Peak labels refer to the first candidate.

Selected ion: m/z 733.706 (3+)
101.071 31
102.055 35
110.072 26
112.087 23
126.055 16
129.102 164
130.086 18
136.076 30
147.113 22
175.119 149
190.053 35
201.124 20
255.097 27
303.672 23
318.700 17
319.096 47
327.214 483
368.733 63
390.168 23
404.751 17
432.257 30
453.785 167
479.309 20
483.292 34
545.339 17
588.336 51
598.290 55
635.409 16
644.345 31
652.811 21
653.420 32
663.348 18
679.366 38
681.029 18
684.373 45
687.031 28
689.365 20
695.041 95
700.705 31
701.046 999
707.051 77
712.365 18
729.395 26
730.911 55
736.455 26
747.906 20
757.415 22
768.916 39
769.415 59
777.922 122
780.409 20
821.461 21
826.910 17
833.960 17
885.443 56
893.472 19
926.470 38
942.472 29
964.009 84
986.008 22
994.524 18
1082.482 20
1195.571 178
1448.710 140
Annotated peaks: none made
Proposed peptides: none found
Neutral mass: 2198.096 Da

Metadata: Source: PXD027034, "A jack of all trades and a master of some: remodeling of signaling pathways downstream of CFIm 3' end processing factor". The analysed material came from Homo sapiens. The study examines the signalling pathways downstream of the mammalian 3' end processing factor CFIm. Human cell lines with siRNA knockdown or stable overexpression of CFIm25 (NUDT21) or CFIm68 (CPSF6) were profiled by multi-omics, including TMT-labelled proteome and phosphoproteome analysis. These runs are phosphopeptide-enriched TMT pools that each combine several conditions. The sample: material: cultured cells (cell line). Instrument used: Q Exactive HF.